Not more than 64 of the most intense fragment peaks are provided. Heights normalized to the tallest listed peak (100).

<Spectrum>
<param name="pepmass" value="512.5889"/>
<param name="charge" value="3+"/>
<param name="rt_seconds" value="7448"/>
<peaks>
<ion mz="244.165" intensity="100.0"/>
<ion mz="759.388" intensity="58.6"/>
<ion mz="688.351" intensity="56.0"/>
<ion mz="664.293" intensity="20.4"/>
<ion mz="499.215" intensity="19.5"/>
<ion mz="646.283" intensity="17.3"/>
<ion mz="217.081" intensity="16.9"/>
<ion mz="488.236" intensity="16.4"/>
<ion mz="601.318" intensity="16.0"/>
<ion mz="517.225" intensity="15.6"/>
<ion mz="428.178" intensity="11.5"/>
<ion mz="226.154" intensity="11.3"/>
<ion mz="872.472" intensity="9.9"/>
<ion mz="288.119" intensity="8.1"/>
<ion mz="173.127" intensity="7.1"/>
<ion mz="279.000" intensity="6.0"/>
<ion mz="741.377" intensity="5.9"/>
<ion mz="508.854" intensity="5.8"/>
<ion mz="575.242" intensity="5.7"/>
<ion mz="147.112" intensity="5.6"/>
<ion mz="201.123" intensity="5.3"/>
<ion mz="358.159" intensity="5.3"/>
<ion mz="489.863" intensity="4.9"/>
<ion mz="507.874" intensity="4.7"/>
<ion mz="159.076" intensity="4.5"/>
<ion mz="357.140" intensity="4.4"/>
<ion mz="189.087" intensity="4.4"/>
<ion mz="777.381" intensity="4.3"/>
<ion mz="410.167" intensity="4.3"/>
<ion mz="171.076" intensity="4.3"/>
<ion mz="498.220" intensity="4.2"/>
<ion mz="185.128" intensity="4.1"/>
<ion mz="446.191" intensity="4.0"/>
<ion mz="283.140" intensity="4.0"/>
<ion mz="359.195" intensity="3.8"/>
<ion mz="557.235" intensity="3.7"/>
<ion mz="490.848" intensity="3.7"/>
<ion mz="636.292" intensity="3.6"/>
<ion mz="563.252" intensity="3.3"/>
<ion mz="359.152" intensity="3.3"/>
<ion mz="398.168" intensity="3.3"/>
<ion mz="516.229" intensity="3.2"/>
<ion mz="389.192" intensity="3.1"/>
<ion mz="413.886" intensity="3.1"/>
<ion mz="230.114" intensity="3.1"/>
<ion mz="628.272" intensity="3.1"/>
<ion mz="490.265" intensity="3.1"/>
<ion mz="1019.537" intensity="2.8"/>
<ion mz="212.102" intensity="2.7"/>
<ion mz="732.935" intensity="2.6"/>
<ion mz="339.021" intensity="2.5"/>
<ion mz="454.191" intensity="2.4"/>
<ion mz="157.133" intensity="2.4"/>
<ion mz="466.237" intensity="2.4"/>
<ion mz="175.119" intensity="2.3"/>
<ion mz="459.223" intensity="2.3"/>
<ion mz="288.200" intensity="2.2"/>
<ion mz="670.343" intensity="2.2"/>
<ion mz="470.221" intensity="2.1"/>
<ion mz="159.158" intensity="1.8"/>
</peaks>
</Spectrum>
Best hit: TDAASAFLASLEDPK
Confidence: 0.90
Chemical formula: C67H106N16O25
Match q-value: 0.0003
Residues the ladder does not order: T1-D2
Fragment annotation: 147.112 is y1+ | 157.133 is internal LA-CO | 159.076 is internal AS | 173.127 is internal SL-CO | 185.128 is internal LA | 189.087 is a2+ | 201.123 is internal SL | 212.102 is internal AAS-H2O | 217.081 is b2+ | 226.154 is y2-H2O+ | 230.114 is internal AAS | 244.165 is y2+ | 288.119 is b3+ | 358.159 is internal LED | 359.152 is b4+ | 359.195 is y3+ | 428.178 is b5-H2O+ | 446.191 is b5+ | 470.221 is y4-H2O+ | 488.236 is y4+ | 499.215 is b6-H2O+ | 517.225 is b6+ | 601.318 is y5+ | 646.283 is b7-H2O+ | 664.293 is b7+ | 670.343 is y6-H2O+ | 688.351 is y6+ | 741.377 is y7-H2O+ | 759.388 is y7+ | 777.381 is b8+ | 872.472 is y8+ | 1019.537 is y9+

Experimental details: Material from Arabidopsis thaliana was analysed. Digest: trypsin.